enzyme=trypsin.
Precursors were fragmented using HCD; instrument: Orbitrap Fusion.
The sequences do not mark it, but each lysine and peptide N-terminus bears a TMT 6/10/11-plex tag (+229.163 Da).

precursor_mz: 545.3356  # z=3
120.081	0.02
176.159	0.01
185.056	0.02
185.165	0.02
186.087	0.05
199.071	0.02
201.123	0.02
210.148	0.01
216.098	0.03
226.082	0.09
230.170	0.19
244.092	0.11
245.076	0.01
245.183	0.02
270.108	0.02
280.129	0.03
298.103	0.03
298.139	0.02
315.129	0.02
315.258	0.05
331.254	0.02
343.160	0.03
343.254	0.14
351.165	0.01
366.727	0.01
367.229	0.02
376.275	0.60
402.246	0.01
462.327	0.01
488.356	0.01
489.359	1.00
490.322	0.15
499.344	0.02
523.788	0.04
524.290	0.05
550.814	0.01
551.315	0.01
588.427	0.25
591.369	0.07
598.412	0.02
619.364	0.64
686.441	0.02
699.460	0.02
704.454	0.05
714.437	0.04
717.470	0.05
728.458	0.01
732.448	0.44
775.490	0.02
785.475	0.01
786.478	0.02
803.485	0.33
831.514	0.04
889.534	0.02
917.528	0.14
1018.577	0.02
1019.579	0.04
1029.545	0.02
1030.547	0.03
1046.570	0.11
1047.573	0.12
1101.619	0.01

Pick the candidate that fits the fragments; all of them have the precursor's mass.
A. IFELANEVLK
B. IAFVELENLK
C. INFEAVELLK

Which one? A, IFELANEVLK. In terms of matched b and y ions, the counts are 13 for A, 6 for B and 4 for C.

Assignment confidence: almost certain
Assignments: {"y2": 489.359, "b3": 619.364, "y1": 376.275, "b4": 732.448, "b5": 803.485, "y3": 588.427, "whole tag": 230.170, "b2": 490.322, "b6": 917.528, "b1": 343.254, "b7 M+1": 1047.573, "internal NE": 244.092, "b7": 1046.570, "internal NE-H2O": 226.082, "a3": 591.369, "a4": 704.454, "internal AN": 186.087, "a1": 315.258, "y4": 717.470, "b4-H2O": 714.437, "y5": 831.514, "internal NE-CO": 216.098, "internal NEV": 343.160, "y4-H2O": 699.460, "a7": 1018.577, "internal ANE": 315.129, "a6": 889.534, "immonium F": 120.081, "a5": 775.490, "b7-NH3": 1029.545, "y2++": 245.183, "a2": 462.327, "b5-H2O": 785.475}